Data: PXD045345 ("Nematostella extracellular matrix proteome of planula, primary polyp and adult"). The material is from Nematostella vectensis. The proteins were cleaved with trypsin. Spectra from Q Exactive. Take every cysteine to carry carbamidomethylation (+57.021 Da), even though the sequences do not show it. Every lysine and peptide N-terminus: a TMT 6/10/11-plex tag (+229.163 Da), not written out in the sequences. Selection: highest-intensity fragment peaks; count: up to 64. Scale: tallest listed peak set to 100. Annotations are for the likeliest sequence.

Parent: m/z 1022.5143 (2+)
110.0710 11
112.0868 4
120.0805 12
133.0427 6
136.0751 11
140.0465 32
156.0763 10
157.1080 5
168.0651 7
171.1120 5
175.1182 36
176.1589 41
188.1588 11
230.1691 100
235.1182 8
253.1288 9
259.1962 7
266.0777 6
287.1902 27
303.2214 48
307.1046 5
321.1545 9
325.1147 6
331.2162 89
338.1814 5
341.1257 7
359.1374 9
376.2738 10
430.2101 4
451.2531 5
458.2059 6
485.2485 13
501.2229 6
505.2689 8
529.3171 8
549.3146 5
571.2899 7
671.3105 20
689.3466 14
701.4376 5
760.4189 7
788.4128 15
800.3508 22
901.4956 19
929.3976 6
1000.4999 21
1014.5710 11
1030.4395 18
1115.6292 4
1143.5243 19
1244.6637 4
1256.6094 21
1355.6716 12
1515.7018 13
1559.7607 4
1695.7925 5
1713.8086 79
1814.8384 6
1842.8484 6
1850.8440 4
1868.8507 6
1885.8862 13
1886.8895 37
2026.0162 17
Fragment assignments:
- R-NH3 immonium, 112.0868
- F immonium, 120.0805
- C(cam) immonium, 133.0427
- Y immonium, 136.0751
- y1-H2O, 157.1080
- y1, 175.1182
- cleaved tag, 230.1691
- a1, 303.2214
- y2-NH3, 321.1545
- b1, 331.2162
- y2, 338.1814
- PTC-H2O internal, 341.1257
- PTC internal, 359.1374
- PTCV internal, 458.2059
- y3, 485.2485
- b3, 529.3171
- PTCVL internal, 571.2899
- y5, 671.3105
- b4, 689.3466
- a5, 760.4189
- b5, 788.4128
- y6, 800.3508
- b6, 901.4956
- y7, 929.3976
- b7, 1014.5710
- y8, 1030.4395
- b8, 1115.6292
- y9, 1143.5243
- b9, 1244.6637
- y10, 1256.6094
- y11, 1355.6716
- y12, 1515.7018
- b12, 1559.7607
- y14-H2O, 1695.7925
- y14, 1713.8086
Assignment: TPTCVLLTEEGEFYR (prob. 99%)
Chemical formula: C88[13C]4H143N20[15N]O29S | Explained intensity: 66% | Order not shown by the fragments: P2-T3, G11-E12